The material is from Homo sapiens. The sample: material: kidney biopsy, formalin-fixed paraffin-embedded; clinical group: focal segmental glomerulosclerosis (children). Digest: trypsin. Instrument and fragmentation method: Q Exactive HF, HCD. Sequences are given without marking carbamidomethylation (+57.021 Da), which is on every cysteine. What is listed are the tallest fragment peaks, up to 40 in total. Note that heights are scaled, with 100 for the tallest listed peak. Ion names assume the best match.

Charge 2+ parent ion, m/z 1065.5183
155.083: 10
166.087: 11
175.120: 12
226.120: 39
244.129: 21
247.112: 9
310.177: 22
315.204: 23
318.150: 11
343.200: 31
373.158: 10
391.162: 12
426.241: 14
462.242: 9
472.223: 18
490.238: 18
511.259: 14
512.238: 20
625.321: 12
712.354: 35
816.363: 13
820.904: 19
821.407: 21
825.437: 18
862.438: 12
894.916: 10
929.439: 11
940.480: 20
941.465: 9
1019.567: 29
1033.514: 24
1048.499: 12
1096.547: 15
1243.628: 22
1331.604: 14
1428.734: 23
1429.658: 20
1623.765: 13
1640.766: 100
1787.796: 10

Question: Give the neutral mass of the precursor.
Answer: The calculation (m/z − 1.00728) × 2 returns 2129.022 Da.

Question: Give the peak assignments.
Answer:
  310.177 y2+ +YK
  512.238 y4+ +SD
  625.321 y5+ +L
  712.354 y6+ +S
  825.437 y7+ +I
  940.480 y8+ +D
  1096.547 y9+ +K[Formyl]
  1243.628 y10+ +F
  1640.766 y14+
  820.904 y14++
  1787.796 y15+ +M[Oxidation]
  244.129 b3+ +ATA
  343.200 b4+ +V
  490.238 b5+ +M[Oxidation]
  1623.765 y14-NH3+
  155.083 b2-H2O+
  226.120 b3-H2O+
  472.223 b5-H2O+
  315.204 a4+
  462.242 a5+
  1033.514 p-CH4SO++
  247.112 VM[Oxidation] internal
  318.150 AVM[Oxidation] internal
  821.407 y14++ iso1

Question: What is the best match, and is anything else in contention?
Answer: ATAVM[Oxidation]PDGQFK[Formyl]DISLSDYK
Confidence in the match: 90%